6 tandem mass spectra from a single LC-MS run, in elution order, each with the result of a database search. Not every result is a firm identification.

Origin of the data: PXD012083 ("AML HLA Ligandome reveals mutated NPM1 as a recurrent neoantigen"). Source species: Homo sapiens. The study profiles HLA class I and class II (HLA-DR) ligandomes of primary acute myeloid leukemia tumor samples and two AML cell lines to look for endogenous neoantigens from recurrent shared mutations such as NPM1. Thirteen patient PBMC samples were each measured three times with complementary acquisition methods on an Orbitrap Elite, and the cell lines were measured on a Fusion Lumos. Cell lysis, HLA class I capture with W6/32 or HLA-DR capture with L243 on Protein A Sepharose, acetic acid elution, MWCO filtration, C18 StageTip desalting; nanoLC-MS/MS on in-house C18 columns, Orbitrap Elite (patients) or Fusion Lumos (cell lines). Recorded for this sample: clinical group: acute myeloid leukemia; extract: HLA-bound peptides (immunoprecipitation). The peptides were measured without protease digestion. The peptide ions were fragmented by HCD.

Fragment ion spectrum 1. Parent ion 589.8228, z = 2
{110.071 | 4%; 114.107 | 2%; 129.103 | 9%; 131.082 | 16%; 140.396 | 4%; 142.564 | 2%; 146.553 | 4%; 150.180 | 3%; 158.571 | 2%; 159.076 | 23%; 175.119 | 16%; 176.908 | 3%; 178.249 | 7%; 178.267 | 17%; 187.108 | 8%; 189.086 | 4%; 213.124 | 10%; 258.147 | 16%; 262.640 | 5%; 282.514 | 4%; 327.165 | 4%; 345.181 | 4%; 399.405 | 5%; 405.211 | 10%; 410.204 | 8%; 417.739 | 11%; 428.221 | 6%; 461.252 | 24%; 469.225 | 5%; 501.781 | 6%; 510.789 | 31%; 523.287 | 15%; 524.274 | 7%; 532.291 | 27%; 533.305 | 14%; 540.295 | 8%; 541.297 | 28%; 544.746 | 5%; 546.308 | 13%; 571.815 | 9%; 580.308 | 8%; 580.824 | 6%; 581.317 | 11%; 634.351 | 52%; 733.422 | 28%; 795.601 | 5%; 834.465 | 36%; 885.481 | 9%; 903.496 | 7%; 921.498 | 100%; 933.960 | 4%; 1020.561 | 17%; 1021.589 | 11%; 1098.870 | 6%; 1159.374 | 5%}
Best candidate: SAVSTVTKTER
Conf.: 0.99
Chemical formula: C48H87N15O19
Matched intensity: 66%
Bonds covered: 9 of 10
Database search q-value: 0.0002
Labelled peaks:
{110.071 | 4% unassigned; 114.107 | 2% unassigned; 129.103 | 9% unassigned; 131.082 | 16% a2; 140.396 | 4% unassigned; 142.564 | 2% unassigned; 146.553 | 4% unassigned; 150.180 | 3% unassigned; 158.571 | 2% unassigned; 159.076 | 23% b2; 175.119 | 16% y1; 176.908 | 3% unassigned; 178.249 | 7% unassigned; 178.267 | 17% unassigned; 187.108 | 8% VS internal; 189.086 | 4% ST internal; 213.124 | 10% unassigned; 258.147 | 16% b3; 262.640 | 5% unassigned; 282.514 | 4% unassigned; 327.165 | 4% b4-H2O; 345.181 | 4% b4; 399.405 | 5% unassigned; 405.211 | 10% y3; 410.204 | 8% unassigned; 417.739 | 11% y7++; 428.221 | 6% b5-H2O; 461.252 | 24% y8++; 469.225 | 5% unassigned; 501.781 | 6% y9-H2O++; 510.789 | 31% y9++; 523.287 | 15% unassigned; 524.274 | 7% unassigned; 532.291 | 27% unassigned; 533.305 | 14% y4; 540.295 | 8% unassigned; 541.297 | 28% unassigned; 544.746 | 5% unassigned; 546.308 | 13% y10++; 571.815 | 9% unassigned; 580.308 | 8% unassigned; 580.824 | 6% parent-H2O++; 581.317 | 11% parent-NH3++; 634.351 | 52% y5; 733.422 | 28% y6; 795.601 | 5% unassigned; 834.465 | 36% y7; 885.481 | 9% unassigned; 903.496 | 7% y8-H2O; 921.498 | 100% y8; 933.960 | 4% unassigned; 1020.561 | 17% y9; 1021.589 | 11% unassigned; 1098.870 | 6% unassigned; 1159.374 | 5% unassigned}

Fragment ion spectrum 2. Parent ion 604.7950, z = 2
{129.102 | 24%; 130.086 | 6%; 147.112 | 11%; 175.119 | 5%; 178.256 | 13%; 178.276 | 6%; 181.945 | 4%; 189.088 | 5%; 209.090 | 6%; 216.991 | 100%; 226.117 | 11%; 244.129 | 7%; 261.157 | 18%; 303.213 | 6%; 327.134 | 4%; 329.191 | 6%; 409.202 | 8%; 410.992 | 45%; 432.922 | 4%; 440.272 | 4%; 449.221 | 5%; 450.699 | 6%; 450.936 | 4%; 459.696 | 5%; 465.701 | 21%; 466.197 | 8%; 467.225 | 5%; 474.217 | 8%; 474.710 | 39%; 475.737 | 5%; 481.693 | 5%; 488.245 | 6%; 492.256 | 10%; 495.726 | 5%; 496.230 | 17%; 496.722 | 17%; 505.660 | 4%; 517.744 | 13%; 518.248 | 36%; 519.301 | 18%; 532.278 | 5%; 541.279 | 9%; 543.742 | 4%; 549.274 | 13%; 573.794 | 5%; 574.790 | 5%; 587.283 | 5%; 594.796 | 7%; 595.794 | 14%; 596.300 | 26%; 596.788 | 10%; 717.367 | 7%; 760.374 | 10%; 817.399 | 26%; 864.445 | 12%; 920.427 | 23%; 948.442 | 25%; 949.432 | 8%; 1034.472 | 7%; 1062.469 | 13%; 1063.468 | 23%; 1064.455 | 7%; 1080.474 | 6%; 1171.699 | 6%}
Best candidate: RTAYGPNGMNK
Conf.: 0.99
Chemical formula: C50H81N17O16S
Matched intensity: 27%
Bonds covered: 7 of 10
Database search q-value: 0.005
Labelled peaks:
{129.102 | 24% y1-H2O; 130.086 | 6% y1-NH3; 147.112 | 11% y1; 175.119 | 5% unassigned; 178.256 | 13% unassigned; 178.276 | 6% unassigned; 181.945 | 4% unassigned; 189.088 | 5% unassigned; 209.090 | 6% unassigned; 216.991 | 100% unassigned; 226.117 | 11% unassigned; 244.129 | 7% y2-NH3; 261.157 | 18% y2; 303.213 | 6% unassigned; 327.134 | 4% unassigned; 329.191 | 6% b3; 409.202 | 8% b8++; 410.992 | 45% unassigned; 432.922 | 4% unassigned; 440.272 | 4% unassigned; 449.221 | 5% y4; 450.699 | 6% unassigned; 450.936 | 4% unassigned; 459.696 | 5% unassigned; 465.701 | 21% unassigned; 466.197 | 8% unassigned; 467.225 | 5% unassigned; 474.217 | 8% unassigned; 474.710 | 39% unassigned; 475.737 | 5% unassigned; 481.693 | 5% unassigned; 488.245 | 6% unassigned; 492.256 | 10% b4; 495.726 | 5% unassigned; 496.230 | 17% unassigned; 496.722 | 17% unassigned; 505.660 | 4% unassigned; 517.744 | 13% y10-H2O++; 518.248 | 36% unassigned; 519.301 | 18% unassigned; 532.278 | 5% unassigned; 541.279 | 9% unassigned; 543.742 | 4% unassigned; 549.274 | 13% b5; 573.794 | 5% unassigned; 574.790 | 5% unassigned; 587.283 | 5% unassigned; 594.796 | 7% unassigned; 595.794 | 14% parent-H2O++; 596.300 | 26% unassigned; 596.788 | 10% unassigned; 717.367 | 7% unassigned; 760.374 | 10% b7; 817.399 | 26% b8; 864.445 | 12% unassigned; 920.427 | 23% unassigned; 948.442 | 25% b9; 949.432 | 8% unassigned; 1034.472 | 7% y10-H2O; 1062.469 | 13% b10; 1063.468 | 23% unassigned; 1064.455 | 7% unassigned; 1080.474 | 6% unassigned; 1171.699 | 6% unassigned}

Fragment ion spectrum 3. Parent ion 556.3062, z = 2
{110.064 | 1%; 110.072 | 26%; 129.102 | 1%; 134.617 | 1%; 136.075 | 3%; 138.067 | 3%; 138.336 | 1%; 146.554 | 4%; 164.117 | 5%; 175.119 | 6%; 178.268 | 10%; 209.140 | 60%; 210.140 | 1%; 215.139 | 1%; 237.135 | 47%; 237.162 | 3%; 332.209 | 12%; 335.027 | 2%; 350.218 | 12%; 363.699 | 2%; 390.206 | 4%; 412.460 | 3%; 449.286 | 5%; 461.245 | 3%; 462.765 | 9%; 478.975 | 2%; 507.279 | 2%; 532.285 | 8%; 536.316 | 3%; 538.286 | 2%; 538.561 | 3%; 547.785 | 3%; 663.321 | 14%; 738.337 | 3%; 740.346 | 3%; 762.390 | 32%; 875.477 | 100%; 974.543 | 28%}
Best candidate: HVIVMAATNR
Conf.: 0.99
Chemical formula: C47H82N16O13S
Matched intensity: 84%
Bonds covered: 8 of 9
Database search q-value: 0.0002
Labelled peaks:
{110.064 | 1% unassigned; 110.072 | 26% imm. H; 129.102 | 1% unassigned; 134.617 | 1% unassigned; 136.075 | 3% unassigned; 138.067 | 3% unassigned; 138.336 | 1% unassigned; 146.554 | 4% unassigned; 164.117 | 5% unassigned; 175.119 | 6% y1; 178.268 | 10% unassigned; 209.140 | 60% a2; 210.140 | 1% unassigned; 215.139 | 1% unassigned; 237.135 | 47% b2; 237.162 | 3% unassigned; 332.209 | 12% b3-H2O; 335.027 | 2% unassigned; 350.218 | 12% b3; 363.699 | 2% unassigned; 390.206 | 4% y3; 412.460 | 3% unassigned; 449.286 | 5% b4; 461.245 | 3% y4; 462.765 | 9% unassigned; 478.975 | 2% unassigned; 507.279 | 2% unassigned; 532.285 | 8% y5; 536.316 | 3% unassigned; 538.286 | 2% unassigned; 538.561 | 3% unassigned; 547.785 | 3% parent-NH3++; 663.321 | 14% y6; 738.337 | 3% unassigned; 740.346 | 3% unassigned; 762.390 | 32% y7; 875.477 | 100% y8; 974.543 | 28% y9}

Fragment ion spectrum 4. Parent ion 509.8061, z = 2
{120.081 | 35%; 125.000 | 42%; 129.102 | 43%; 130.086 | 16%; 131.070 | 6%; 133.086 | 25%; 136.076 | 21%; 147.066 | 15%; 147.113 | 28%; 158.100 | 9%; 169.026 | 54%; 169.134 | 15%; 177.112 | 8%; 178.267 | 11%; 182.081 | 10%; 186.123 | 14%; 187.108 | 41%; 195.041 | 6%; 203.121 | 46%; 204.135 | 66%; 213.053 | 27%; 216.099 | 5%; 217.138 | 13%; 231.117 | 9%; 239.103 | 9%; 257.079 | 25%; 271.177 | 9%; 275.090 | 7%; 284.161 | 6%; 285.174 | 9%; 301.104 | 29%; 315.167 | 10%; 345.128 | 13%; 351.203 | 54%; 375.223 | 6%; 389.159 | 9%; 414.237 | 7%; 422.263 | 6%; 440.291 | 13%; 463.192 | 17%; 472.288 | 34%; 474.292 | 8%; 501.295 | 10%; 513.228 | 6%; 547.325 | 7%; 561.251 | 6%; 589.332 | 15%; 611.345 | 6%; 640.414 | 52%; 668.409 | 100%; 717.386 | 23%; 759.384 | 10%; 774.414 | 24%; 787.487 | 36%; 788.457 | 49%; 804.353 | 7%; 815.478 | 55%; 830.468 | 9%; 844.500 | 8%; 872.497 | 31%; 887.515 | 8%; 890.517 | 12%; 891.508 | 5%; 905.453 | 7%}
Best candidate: RLTTPVFGK
Conf.: 0.99
Chemical formula: C47H79N13O12
Matched intensity: 48%
Bonds covered: 5 of 8
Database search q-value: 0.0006
Labelled peaks:
{120.081 | 35% imm. F; 125.000 | 42% unassigned; 129.102 | 43% y1-H2O; 130.086 | 16% y1-NH3; 131.070 | 6% unassigned; 133.086 | 25% unassigned; 136.076 | 21% unassigned; 147.066 | 15% unassigned; 147.113 | 28% y1; 158.100 | 9% unassigned; 169.026 | 54% unassigned; 169.134 | 15% unassigned; 177.112 | 8% unassigned; 178.267 | 11% unassigned; 182.081 | 10% unassigned; 186.123 | 14% y2-H2O; 187.108 | 41% y2-NH3; 195.041 | 6% unassigned; 203.121 | 46% unassigned; 204.135 | 66% y2; 213.053 | 27% unassigned; 216.099 | 5% unassigned; 217.138 | 13% unassigned; 231.117 | 9% unassigned; 239.103 | 9% unassigned; 257.079 | 25% unassigned; 271.177 | 9% unassigned; 275.090 | 7% unassigned; 284.161 | 6% unassigned; 285.174 | 9% b5++; 301.104 | 29% unassigned; 315.167 | 10% unassigned; 345.128 | 13% unassigned; 351.203 | 54% y3; 375.223 | 6% unassigned; 389.159 | 9% unassigned; 414.237 | 7% unassigned; 422.263 | 6% unassigned; 440.291 | 13% unassigned; 463.192 | 17% unassigned; 472.288 | 34% b4; 474.292 | 8% unassigned; 501.295 | 10% parent-NH3++; 513.228 | 6% unassigned; 547.325 | 7% y5; 561.251 | 6% unassigned; 589.332 | 15% unassigned; 611.345 | 6% unassigned; 640.414 | 52% a6; 668.409 | 100% b6; 717.386 | 23% unassigned; 759.384 | 10% unassigned; 774.414 | 24% unassigned; 787.487 | 36% a7; 788.457 | 49% unassigned; 804.353 | 7% unassigned; 815.478 | 55% b7; 830.468 | 9% unassigned; 844.500 | 8% y8-H2O; 872.497 | 31% b8; 887.515 | 8% unassigned; 890.517 | 12% unassigned; 891.508 | 5% unassigned; 905.453 | 7% unassigned}

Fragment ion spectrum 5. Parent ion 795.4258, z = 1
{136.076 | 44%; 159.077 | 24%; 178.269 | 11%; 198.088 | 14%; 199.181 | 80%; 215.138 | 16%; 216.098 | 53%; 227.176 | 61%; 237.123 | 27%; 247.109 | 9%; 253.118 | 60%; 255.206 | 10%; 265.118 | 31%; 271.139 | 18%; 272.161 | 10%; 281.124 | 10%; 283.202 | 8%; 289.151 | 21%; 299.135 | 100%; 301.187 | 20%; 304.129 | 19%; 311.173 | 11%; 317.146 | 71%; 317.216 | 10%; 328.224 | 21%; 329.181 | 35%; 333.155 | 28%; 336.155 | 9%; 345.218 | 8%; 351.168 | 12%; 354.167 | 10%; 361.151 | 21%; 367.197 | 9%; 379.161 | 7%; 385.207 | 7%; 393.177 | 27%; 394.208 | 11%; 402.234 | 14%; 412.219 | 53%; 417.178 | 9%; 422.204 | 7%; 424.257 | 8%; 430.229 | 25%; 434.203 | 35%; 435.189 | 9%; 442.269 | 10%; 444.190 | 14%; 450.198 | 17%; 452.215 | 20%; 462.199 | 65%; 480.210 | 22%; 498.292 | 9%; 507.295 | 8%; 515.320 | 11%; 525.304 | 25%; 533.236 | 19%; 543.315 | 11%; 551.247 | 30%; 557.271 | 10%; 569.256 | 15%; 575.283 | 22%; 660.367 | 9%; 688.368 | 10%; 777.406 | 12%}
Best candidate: LITGGTYA
Conf.: 0.50
Also possible: SQLLTYA, probability 0.40; LLQSTYA, probability 0.05
Another sequence also explains some of the peaks.
Labelled peaks (top candidate):
{136.076 | 44% imm. Y; 159.077 | 24% unassigned; 178.269 | 11% unassigned; 198.088 | 14% TGG-H2O internal; 199.181 | 80% a2; 215.138 | 16% unassigned; 216.098 | 53% TGG internal; 227.176 | 61% b2; 237.123 | 27% unassigned; 247.109 | 9% unassigned; 253.118 | 60% y2; 255.206 | 10% unassigned; 265.118 | 31% unassigned; 271.139 | 18% unassigned; 272.161 | 10% ITG internal; 281.124 | 10% unassigned; 283.202 | 8% unassigned; 289.151 | 21% unassigned; 299.135 | 100% unassigned; 301.187 | 20% unassigned; 304.129 | 19% unassigned; 311.173 | 11% unassigned; 317.146 | 71% TGGT internal; 317.216 | 10% unassigned; 328.224 | 21% b3; 329.181 | 35% ITGG internal; 333.155 | 28% unassigned; 336.155 | 9% y3-H2O; 345.218 | 8% unassigned; 351.168 | 12% unassigned; 354.167 | 10% y3; 361.151 | 21% unassigned; 367.197 | 9% unassigned; 379.161 | 7% GGTY internal; 385.207 | 7% unassigned; 393.177 | 27% y4-H2O; 394.208 | 11% unassigned; 402.234 | 14% unassigned; 412.219 | 53% unassigned; 417.178 | 9% unassigned; 422.204 | 7% unassigned; 424.257 | 8% b5-H2O; 430.229 | 25% unassigned; 434.203 | 35% unassigned; 435.189 | 9% unassigned; 442.269 | 10% b5; 444.190 | 14% unassigned; 450.198 | 17% y5-H2O; 452.215 | 20% unassigned; 462.199 | 65% unassigned; 480.210 | 22% unassigned; 498.292 | 9% unassigned; 507.295 | 8% unassigned; 515.320 | 11% a6; 525.304 | 25% b6-H2O; 533.236 | 19% unassigned; 543.315 | 11% b6; 551.247 | 30% y6-H2O; 557.271 | 10% unassigned; 569.256 | 15% y6; 575.283 | 22% unassigned; 660.367 | 9% unassigned; 688.368 | 10% b7-H2O; 777.406 | 12% unassigned}

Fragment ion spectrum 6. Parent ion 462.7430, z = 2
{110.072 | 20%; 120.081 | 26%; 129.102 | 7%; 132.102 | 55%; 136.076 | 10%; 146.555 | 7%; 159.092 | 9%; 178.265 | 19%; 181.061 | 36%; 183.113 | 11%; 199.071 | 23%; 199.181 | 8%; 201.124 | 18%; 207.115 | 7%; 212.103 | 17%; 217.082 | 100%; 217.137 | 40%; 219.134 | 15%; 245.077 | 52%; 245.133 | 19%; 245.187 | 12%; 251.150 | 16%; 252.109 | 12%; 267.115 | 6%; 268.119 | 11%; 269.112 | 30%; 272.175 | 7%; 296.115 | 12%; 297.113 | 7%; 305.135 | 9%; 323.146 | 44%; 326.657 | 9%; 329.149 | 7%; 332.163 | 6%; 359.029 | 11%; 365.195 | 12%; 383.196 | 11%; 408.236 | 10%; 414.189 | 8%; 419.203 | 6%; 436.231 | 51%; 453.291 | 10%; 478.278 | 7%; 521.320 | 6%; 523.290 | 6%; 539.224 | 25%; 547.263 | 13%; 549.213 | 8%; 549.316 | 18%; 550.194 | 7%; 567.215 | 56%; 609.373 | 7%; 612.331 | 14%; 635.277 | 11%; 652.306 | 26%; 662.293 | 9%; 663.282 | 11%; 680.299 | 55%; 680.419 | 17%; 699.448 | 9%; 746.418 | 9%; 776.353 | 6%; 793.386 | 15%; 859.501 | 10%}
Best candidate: DEANHLLL
Conf.: 0.99
Chemical formula: C40H65N11O14
Matched intensity: 50%
Bonds covered: 5 of 7
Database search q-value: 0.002
Labelled peaks:
{110.072 | 20% imm. H; 120.081 | 26% unassigned; 129.102 | 7% unassigned; 132.102 | 55% y1; 136.076 | 10% unassigned; 146.555 | 7% unassigned; 159.092 | 9% unassigned; 178.265 | 19% unassigned; 181.061 | 36% unassigned; 183.113 | 11% unassigned; 199.071 | 23% unassigned; 199.181 | 8% unassigned; 201.124 | 18% unassigned; 207.115 | 7% unassigned; 212.103 | 17% unassigned; 217.082 | 100% a2; 217.137 | 40% unassigned; 219.134 | 15% unassigned; 245.077 | 52% b2; 245.133 | 19% unassigned; 245.187 | 12% y2; 251.150 | 16% unassigned; 252.109 | 12% unassigned; 267.115 | 6% unassigned; 268.119 | 11% unassigned; 269.112 | 30% unassigned; 272.175 | 7% unassigned; 296.115 | 12% unassigned; 297.113 | 7% unassigned; 305.135 | 9% unassigned; 323.146 | 44% ANH internal; 326.657 | 9% unassigned; 329.149 | 7% unassigned; 332.163 | 6% unassigned; 359.029 | 11% unassigned; 365.195 | 12% NHL internal; 383.196 | 11% unassigned; 408.236 | 10% unassigned; 414.189 | 8% unassigned; 419.203 | 6% unassigned; 436.231 | 51% ANHL internal; 453.291 | 10% unassigned; 478.278 | 7% NHLL internal; 521.320 | 6% unassigned; 523.290 | 6% unassigned; 539.224 | 25% a5; 547.263 | 13% unassigned; 549.213 | 8% unassigned; 549.316 | 18% unassigned; 550.194 | 7% b5-NH3; 567.215 | 56% b5; 609.373 | 7% y5; 612.331 | 14% unassigned; 635.277 | 11% unassigned; 652.306 | 26% a6; 662.293 | 9% b6-H2O; 663.282 | 11% b6-NH3; 680.299 | 55% b6; 680.419 | 17% unassigned; 699.448 | 9% unassigned; 746.418 | 9% unassigned; 776.353 | 6% b7-NH3; 793.386 | 15% b7; 859.501 | 10% unassigned}